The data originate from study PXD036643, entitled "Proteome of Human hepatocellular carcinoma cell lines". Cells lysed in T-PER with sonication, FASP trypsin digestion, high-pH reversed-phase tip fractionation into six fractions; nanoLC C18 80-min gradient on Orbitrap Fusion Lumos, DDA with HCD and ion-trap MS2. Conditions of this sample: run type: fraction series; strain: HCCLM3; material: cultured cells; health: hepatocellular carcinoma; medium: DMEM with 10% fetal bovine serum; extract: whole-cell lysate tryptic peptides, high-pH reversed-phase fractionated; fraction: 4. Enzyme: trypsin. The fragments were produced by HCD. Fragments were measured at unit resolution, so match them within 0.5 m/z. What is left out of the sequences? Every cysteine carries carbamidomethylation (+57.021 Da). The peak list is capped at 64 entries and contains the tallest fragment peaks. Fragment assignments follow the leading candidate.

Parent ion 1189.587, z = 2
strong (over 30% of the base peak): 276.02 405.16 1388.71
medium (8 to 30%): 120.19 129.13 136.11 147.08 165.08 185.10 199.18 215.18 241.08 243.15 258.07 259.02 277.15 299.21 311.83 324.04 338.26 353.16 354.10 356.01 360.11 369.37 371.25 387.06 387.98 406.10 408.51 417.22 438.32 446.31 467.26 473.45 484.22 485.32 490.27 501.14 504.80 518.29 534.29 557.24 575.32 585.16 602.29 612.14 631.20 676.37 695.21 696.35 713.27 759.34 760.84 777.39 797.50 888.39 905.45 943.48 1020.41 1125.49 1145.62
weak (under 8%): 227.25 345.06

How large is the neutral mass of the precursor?
Result 2377.159 Da; calc: (m/z − 1.00728) × 2.

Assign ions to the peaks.
147.08: y1+ +K; 446.31: y3+ +WI; 575.32: y4+ +E; 676.37: y5+ +T; 777.39: y6+ +T; 905.45: y7+ +Q; 1020.41: y8+ +D; 1388.71: y12+; 276.02: b2+ +FQ; 405.16: b3+ +E; 518.29: b4+ +I; 631.20: b5+ +L; 129.13: y1-H2O+; 243.15: y2-NH3+; 258.07: b2-H2O+; 501.14: b4-NH3+; 490.27: a4+; 406.10: b3+ M+1

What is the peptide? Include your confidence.
FQEILEETPSALDQTTEWIK (high)